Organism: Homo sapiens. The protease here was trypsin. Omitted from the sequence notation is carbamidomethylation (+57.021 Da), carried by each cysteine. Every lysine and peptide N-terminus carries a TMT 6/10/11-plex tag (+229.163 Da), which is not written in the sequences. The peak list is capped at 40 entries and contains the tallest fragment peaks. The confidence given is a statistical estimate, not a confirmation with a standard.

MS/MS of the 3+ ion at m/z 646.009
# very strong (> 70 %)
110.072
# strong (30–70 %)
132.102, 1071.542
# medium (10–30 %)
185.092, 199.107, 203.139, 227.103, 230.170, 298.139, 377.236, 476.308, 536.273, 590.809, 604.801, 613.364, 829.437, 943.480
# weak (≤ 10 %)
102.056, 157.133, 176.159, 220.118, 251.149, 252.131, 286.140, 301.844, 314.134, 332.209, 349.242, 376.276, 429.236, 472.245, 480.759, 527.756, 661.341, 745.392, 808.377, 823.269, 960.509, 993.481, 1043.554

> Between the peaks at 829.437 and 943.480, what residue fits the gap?
Taking the difference yields 114.043, in agreement with asparagine (N), residue mass 114.043.

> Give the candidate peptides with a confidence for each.
FVHSENQHLVSPEAL
Confidence in the match: 99%

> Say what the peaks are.
102.06 = imm E; 110.07 = imm H; 132.10 = y1; 185.09 = int(SP); 199.11 = int(PE-CO); 203.14 = y2; 227.10 = int(PE); 230.17 = cleaved tag; 251.15 = int(HL); 298.14 = int(PEA); 314.13 = int(SPE); 349.24 = a1; 377.24 = b1; 429.24 = y4; 472.25 = b6++; 476.31 = b2; 527.76 = b7-NH3++; 536.27 = b7++; 604.80 = b8++; 613.36 = b3; 661.34 = b9++; 745.39 = b11-H2O++; 829.44 = b5; 943.48 = b6; 1071.54 = b7

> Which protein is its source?
Casein kinase II subunit alpha (CSNK2A1, P68400), residues 284 to 298; the same sequence is also encoded elsewhere (other genes: 1).

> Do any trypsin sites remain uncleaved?
Count: 0.

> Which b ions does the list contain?
b1, b2, b3, b5, b6, b7, b8 and b9.